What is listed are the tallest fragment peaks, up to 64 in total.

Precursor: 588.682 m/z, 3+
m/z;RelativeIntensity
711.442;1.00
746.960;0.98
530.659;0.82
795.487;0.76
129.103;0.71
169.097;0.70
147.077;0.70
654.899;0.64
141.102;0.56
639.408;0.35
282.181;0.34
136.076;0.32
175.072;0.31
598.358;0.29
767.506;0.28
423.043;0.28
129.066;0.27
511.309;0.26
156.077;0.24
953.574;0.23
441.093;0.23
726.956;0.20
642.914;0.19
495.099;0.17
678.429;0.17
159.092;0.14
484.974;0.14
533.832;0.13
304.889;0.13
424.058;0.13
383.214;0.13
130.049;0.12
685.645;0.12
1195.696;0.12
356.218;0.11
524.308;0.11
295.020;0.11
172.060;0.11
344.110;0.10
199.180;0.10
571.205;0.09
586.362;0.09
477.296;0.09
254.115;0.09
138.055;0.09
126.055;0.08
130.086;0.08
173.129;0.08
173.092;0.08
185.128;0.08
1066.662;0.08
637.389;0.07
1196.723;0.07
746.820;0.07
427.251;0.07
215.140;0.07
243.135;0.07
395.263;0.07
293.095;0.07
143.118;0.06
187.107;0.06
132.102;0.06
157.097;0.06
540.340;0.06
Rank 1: SSPALIELWKKKRAH [99%]
Chemical formula: C81H134N24O20
Explained intensity: 67%
Bonds covered: 12 of 14
Source protein: Uncharacterized protein (HERILL_LOCUS3992, A0A7R8YPL2)
Species: Hermetia illucens
Order taken from the database: R13-A14
Identified fragments:
y1 156.077
y3 383.214
y4 511.309
y5 639.408
y6 767.506
y7 953.574
y7++ 477.296
y8 1066.662
y8++ 533.832
y9 1195.696
y9++ 598.358
y10++ 654.899
y11++ 711.442
y12++ 746.960
y13++ 795.487
y13+++ 530.659
b2 175.072
b3-H2O 254.115
a2 147.077
int PA-CO 141.102
int PA 169.097
int AL 185.128
int IE-CO 215.140
int IE 243.135
int PAL 282.181
int LIE 356.218
int PALI 395.263
int PALIE 524.308
int PALIEL 637.389
W immonium 159.092

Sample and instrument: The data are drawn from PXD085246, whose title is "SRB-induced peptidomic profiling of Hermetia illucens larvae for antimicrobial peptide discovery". The biological material was derived from Hermetia illucens. The study looks for antimicrobial peptides that black soldier fly larvae make when challenged with the sulfate-reducing bacterium Desulfovibrio vulgaris. Fifth-instar larvae injected with D. vulgaris were compared with untreated control larvae by peptidomics, and upregulated peptides were screened as antimicrobial candidates. Sample conditions: material: whole larvae; time: fifth-instar larvae, 24 h after challenge; treatment: untreated control; extract: 8 M urea lysate, ultrafiltration filtrate (peptides). No enzymatic digestion preceded the measurement of these peptides. Fragmentation was carried out by HCD, with Q Exactive HF-X as the instrument.